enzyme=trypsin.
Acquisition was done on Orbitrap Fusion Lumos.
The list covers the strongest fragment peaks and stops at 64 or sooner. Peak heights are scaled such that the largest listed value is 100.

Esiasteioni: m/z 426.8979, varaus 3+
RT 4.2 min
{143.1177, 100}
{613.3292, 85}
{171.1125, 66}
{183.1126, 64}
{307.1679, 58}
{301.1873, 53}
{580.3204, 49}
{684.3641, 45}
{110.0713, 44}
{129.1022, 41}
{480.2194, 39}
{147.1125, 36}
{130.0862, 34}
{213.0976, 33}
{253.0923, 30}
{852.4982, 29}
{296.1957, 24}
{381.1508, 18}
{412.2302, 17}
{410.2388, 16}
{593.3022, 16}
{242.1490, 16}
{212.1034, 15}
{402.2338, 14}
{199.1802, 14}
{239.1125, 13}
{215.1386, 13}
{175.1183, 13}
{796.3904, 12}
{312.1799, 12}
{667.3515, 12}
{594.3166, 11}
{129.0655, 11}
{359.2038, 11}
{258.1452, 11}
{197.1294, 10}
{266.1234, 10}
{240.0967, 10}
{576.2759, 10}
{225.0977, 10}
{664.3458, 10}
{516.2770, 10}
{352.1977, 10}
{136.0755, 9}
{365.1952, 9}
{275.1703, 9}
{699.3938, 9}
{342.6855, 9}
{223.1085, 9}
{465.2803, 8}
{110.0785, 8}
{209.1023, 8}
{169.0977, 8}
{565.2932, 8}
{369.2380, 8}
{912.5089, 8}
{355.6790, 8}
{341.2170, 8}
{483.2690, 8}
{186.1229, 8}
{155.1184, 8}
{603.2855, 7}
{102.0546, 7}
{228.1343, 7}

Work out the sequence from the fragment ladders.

For precursor m/z 426.8979 and charge 3+: neutral mass 1277.672 Da.

y ladder as read from the C-terminus, with water plus a proton (19.018) as the base:
y1 147.1125: +128.0947 = K
y2 275.1703: +128.0578 = Q
y3 412.2302: +137.0599 = H
y4 483.2690: +71.0388 = A
y5 580.3204: +97.0514 = P
y6 667.3515: +87.0311 = S
y7 796.3904: +129.0389 = E
Remaining mass between the last y ion and MH+: 482.29 = a gap, not read here

From these steps alone: [gap 482.29]ESPAHQK.

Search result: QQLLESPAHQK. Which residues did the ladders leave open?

QQLL accounts for the 482.29 gap (calc. 482.285).
The peptide's calculated mass is 1277.673 Da.

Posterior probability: 99%
Explained peaks:
102.0546  imm. E
110.0713  imm. H
129.1022  y1-H2O
130.0862  y1-NH3
147.1125  y1
239.1125  b2-H2O
240.0967  b2-NH3
258.1452  y2-NH3
275.1703  y2
352.1977  b3-H2O
412.2302  y3
465.2803  b4-H2O
483.2690  y4
580.3204  y5
667.3515  y6
796.3904  y7